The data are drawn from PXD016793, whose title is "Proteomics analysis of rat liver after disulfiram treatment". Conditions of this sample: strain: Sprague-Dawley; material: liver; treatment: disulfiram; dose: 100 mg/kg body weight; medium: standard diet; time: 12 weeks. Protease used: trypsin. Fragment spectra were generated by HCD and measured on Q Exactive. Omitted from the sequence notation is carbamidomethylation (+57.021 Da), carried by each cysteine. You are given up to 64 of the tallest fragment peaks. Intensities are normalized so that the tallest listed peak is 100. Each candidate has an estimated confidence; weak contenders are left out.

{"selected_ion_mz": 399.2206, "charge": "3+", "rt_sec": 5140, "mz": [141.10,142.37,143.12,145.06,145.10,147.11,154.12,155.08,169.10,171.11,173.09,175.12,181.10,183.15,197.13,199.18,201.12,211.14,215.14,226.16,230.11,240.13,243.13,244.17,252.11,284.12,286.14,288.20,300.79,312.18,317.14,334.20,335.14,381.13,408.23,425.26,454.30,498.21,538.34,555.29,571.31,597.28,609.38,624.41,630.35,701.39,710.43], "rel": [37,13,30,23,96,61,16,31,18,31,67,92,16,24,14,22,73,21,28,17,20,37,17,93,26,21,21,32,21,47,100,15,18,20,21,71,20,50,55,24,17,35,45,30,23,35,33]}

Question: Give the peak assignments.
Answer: 175.12: y1; 312.18: y2; 425.26: y3; 538.34: y4; 609.38: y5; 710.43: y6; 286.14: b3; 408.23: y3-NH3; 145.06: a2

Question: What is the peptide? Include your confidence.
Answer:
1. DGLEATALLHR | firm

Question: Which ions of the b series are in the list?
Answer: b3.

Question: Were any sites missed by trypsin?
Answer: The peptide contains none.

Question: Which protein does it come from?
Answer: Plexin-B2 (Plxnb2, A6K7K6), residues 379 to 389.